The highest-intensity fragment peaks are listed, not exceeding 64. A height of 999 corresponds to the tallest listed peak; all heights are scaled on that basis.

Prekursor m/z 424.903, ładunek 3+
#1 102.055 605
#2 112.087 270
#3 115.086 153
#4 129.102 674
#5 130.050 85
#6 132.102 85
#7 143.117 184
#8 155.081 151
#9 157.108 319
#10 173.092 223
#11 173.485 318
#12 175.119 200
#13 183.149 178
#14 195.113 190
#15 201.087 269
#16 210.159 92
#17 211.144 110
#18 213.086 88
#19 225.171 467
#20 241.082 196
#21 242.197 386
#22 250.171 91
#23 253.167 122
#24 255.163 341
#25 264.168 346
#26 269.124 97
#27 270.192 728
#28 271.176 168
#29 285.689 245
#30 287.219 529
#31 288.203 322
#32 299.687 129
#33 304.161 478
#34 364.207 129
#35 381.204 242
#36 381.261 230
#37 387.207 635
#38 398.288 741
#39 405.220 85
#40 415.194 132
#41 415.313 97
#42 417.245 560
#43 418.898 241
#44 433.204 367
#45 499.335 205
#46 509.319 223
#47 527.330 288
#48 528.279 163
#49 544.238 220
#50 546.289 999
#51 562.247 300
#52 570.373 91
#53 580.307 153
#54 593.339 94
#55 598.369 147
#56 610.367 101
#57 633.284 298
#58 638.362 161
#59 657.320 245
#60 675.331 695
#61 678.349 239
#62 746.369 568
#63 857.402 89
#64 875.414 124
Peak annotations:
* 132.102 = y1 +L
* 288.203 = y2 +R
* 417.245 = y3 +E
* 546.289 = y4 +E
* 675.331 = y5 +E
* 746.369 = y6 +A
* 875.414 = y7 +E
* 270.192 = b2 +RL
* 398.288 = b3 +K
* 527.330 = b4 +E
* 264.168 = b4^2+
* 598.369 = b5 +A
* 299.687 = b5^2+
* 364.207 = b6^2+ +E
* 271.176 = y2-17
* 528.279 = y4-18
* 657.320 = y5-18
* 857.402 = y7-18
* 253.167 = b2-17
* 381.261 = b3-17
* 509.319 = b4-18
* 255.163 = b4-18^2+
* 242.197 = a2
* 499.335 = a4
* 570.373 = a5
* 418.898 = p-18^3+
* 173.092 = EA-28 internal
* 201.087 = EA internal
* 415.194 = EER internal
* 544.238 = EEER internal
* 102.055 = immonium E
* 112.087 = immonium R-17
Peptide candidates: {"RLKEAEEERL": "99%"}
Modifications: none
Molecular formula: C53H93N17O19
Calculated monoisotopic mass: 1271.6834 Da
Explained intensity: 57%
Species: Homo sapiens
Measured neutral mass: 1271.687 Da
Stretches of unproven order: R1-L2

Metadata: organism=Homo sapiens. Sample conditions: run type: fraction series; strain: SK-N-MC expressing HLA-A*02:01; material: cells; health: Ewing sarcoma; treatment: interferon gamma; dose: 100 IU/mL; time: 24 h; extract: HLA class I peptides (bb7.2 immunoprecipitation); fraction: 3. Prep note: protease digestion skipped. The peptide ions were fragmented by HCD; the mass spectrometer was Orbitrap Fusion.